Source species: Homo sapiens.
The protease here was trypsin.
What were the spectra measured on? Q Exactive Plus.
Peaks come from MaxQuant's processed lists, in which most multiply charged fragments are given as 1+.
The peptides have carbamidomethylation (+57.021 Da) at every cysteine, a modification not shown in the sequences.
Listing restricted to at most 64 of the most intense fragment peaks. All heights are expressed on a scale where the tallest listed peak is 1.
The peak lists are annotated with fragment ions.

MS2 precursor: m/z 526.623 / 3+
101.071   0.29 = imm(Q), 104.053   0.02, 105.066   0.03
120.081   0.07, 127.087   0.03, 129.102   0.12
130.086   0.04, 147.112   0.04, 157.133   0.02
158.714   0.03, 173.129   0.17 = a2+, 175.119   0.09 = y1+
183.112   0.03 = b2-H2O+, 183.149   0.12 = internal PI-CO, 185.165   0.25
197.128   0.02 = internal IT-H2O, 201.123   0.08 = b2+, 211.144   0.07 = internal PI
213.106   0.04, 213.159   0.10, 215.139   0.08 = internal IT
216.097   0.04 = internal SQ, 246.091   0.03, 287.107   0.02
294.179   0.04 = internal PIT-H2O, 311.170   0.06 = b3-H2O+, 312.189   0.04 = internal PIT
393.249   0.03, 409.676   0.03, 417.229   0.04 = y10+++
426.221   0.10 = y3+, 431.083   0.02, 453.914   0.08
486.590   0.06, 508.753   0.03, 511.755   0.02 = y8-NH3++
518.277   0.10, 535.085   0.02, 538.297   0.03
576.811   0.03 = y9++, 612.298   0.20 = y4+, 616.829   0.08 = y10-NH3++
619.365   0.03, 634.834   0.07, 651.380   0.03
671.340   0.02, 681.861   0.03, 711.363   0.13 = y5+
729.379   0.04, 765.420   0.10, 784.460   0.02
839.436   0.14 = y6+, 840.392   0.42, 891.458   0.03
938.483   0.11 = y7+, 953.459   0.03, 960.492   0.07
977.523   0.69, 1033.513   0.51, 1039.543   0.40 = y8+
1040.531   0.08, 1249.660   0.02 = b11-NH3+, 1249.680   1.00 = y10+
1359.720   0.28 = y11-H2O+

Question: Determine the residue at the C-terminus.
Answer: Arginine (R).

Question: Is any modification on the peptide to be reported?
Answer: No, there is none to report.

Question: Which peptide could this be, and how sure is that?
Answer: LSQPITVQVWNHR, 99%